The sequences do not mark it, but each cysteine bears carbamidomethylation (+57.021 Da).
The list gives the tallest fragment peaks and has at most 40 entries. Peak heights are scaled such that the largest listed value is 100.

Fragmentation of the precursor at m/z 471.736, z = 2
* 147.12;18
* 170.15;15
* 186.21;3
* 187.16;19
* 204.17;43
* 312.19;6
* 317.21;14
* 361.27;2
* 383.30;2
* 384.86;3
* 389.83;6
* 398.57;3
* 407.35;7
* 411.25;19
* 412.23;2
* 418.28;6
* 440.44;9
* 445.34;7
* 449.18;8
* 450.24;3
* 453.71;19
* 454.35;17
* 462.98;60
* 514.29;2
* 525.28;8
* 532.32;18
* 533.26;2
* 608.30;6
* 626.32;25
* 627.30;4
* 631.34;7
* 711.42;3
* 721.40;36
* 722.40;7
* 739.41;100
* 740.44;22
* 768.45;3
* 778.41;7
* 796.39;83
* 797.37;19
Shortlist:
1. SSHVGGTLGQ (confidence 0.99)
Mods: none | Elemental formula: C38H63N13O15 | Monoisotopic mass: 941.4567 Da | Matched intensity: 83% | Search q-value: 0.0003 | Source protein: Inter-alpha-trypsin inhibitor heavy chain H4 (ITIH4, Q14624) | Peptide ends: one end was not made by the enzyme | Order taken from the database: none
Ions assigned:
y2	204.17
y3	317.21
y4	418.28
y6	532.32
y7	631.34
y8^2	384.86
b3	312.19
b4	411.25
b6	525.28
b7	626.32
b8	739.41
b9	796.39
y2-H2O	186.21
y2-NH3	187.16
y6-H2O	514.29
b7-H2O	608.30
b8-H2O	721.40
b9-H2O	778.41
a4	383.30
a8	711.42
y1 or a2	147.12
parent-H2O^2	462.98
b4 isotope	412.23
y6 isotope	533.26
b7 isotope	627.30
b8 isotope	740.44
b9 isotope	797.37

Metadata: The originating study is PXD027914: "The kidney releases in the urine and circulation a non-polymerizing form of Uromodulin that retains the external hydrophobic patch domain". Sample source (organism): Homo sapiens. Proteins were subjected to digestion with chymotrypsin. Fragmentation: CID. MS2 resolution: low (0.5 m/z tolerance).